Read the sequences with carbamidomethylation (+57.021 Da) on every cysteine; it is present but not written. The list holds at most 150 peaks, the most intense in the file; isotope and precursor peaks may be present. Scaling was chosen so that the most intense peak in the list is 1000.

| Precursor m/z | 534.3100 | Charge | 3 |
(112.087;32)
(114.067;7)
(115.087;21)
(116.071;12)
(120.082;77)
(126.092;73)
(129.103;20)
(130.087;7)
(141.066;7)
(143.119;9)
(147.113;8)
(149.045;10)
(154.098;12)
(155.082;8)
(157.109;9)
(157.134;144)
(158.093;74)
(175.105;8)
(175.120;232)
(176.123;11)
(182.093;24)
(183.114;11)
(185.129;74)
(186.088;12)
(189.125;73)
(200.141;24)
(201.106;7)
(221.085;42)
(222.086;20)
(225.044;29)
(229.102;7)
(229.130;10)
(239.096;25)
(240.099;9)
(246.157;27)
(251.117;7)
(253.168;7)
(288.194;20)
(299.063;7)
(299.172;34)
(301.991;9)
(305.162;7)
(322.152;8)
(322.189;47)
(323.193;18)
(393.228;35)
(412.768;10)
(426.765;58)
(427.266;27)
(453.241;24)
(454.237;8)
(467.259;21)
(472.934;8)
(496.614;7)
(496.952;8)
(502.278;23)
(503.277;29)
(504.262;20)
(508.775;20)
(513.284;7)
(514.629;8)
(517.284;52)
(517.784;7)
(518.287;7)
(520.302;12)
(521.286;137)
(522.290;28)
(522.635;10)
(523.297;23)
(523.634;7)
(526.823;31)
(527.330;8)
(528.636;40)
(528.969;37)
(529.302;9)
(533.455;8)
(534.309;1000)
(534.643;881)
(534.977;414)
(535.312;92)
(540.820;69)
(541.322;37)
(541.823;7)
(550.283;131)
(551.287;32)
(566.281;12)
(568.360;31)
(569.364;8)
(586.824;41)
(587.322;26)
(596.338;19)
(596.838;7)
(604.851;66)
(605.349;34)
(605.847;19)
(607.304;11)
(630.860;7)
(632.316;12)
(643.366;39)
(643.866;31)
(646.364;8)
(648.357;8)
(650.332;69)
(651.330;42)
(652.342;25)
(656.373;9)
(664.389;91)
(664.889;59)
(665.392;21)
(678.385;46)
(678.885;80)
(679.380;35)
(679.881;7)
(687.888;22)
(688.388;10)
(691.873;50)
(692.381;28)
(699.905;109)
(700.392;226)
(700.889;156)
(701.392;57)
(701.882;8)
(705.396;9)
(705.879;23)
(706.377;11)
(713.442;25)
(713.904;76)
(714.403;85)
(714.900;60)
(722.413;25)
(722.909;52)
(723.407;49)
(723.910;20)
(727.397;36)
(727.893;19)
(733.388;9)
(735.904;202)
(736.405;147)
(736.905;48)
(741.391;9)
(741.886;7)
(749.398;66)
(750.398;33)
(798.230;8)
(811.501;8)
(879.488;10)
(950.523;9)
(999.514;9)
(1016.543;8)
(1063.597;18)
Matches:
1. LANLRQRVEQFAR: 99%
PTMs: none
Calculated monoisotopic mass: 1599.8958 Da
Error: +7.7 ppm
Matched intensity: 74%
Protein's organism: Homo sapiens
Stretches of unproven order: L4-R5, Q6-R7
Explained peaks: 112.087 immonium R-NH3, 120.082 immonium F, 157.109 y1-H2O, 157.134 a2, 158.093 y1-NH3, 175.120 y1, 176.123 y1 isotope, 185.129 b2, 186.088 internal AN, 229.130 y2-NH3, 246.157 y2, 299.172 b3, 393.228 y3, 426.765 b7(2+), 427.266 b7(2+) isotope, 472.934 y11(3+), 496.614 y12(3+), 496.952 y12(3+) isotope, 503.277 y4-H2O, 504.262 y4-NH3, 508.775 y8-NH3(2+), 513.284 internal QRVE, 517.284 y8(2+), 517.784 y8(2+) isotope, 518.287 y8(2+) 2nd isotope, 521.286 y4, 522.290 y4 isotope, 528.636 parent-NH3(3+), 528.969 parent-NH3(3+) isotope, 529.302 parent-NH3(3+) 2nd isotope, 534.309 parent(3+), 534.643 parent(3+) isotope, 534.977 parent(3+) 2nd isotope, 535.312 parent(3+) 3rd isotope, 540.820 b9(2+), 541.322 b9(2+) isotope, 541.823 b9(2+) 2nd isotope, 568.360 b5, 569.364 b5 isotope, 586.824 y9-NH3(2+), 587.322 y9-NH3(2+) isotope, 596.338 b10-NH3(2+), 596.838 b10-NH3(2+) isotope, 604.851 b10(2+), 605.349 b10(2+) isotope, 605.847 b10(2+) 2nd isotope, 632.316 y5-H2O, 643.366 y10-NH3(2+), 643.866 y10-NH3(2+) isotope, 650.332 y5, 678.385 b11(2+), 700.392 y11-NH3(2+), 700.889 y11-NH3(2+) isotope, 701.392 y11-NH3(2+) 2nd isotope, 705.396 b12-NH3(2+), 713.904 b12(2+), 714.403 b12(2+) isotope, 714.900 b12(2+) 2nd isotope, 735.904 y12-NH3(2+), 736.405 y12-NH3(2+) isotope, 736.905 y12-NH3(2+) 2nd isotope, 749.398 y6, 750.398 y6 isotope, 1063.597 b9-NH3

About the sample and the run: Organism(s): Homo sapiens. The digesting enzyme was trypsin. Fragmented by HCD.